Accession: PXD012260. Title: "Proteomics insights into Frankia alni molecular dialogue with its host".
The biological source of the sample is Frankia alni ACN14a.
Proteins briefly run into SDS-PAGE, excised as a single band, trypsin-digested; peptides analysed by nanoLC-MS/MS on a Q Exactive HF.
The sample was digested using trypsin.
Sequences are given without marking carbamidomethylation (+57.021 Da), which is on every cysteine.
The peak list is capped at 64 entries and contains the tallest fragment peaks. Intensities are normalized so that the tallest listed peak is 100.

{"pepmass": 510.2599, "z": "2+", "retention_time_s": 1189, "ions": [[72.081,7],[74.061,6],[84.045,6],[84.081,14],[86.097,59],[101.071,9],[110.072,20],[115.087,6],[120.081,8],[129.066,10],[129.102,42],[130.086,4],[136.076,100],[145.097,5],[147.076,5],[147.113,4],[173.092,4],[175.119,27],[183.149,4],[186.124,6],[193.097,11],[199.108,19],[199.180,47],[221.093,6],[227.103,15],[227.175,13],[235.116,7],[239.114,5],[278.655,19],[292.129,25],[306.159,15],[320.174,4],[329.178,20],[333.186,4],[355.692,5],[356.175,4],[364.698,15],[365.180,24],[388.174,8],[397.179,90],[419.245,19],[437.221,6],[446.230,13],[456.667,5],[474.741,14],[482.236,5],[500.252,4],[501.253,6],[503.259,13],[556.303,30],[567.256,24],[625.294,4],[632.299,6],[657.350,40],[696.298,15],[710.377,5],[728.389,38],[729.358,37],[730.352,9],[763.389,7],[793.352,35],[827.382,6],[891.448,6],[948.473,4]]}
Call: AGYATHIMR
Reliability: 99%
Calculated mass: 1018.5018 Da
Precursor mass error: +3.3 ppm
Matched intensity: 53%
Cleavages seen: 8 of 8
From protein: Succinate dehydrogenase cytochrome B subunit (sdhC, Q0RE28)
Location: 104-112
Organism: Frankia alni
Precursor neutral mass: 1018.505 Da
Matched peaks: immonium Y at 136.076; immonium L/I at 86.097; y5 at 657.350; y6 at 728.389; y4 at 556.303; y1 at 175.119; b3 at 292.129; y5++ at 329.178; immonium H at 110.072; y4++ at 278.655; y3 at 419.245; y6++ at 364.698; y2 at 306.159; y8++ at 474.741; y7++ at 446.230; internal GY-CO at 193.097; b2 at 129.066; a2 at 101.071; y7 at 891.448; immonium T at 74.061; precursor-H2O++ at 501.253; internal GY at 221.093; y7-H2O++ at 437.221; b8-H2O at 827.382; y6-H2O at 710.377; internal TH at 239.114; y6-H2O++ at 355.692; internal AT-CO at 145.097; y8 at 948.473; internal AT at 173.092; y5-H2O++ at 320.174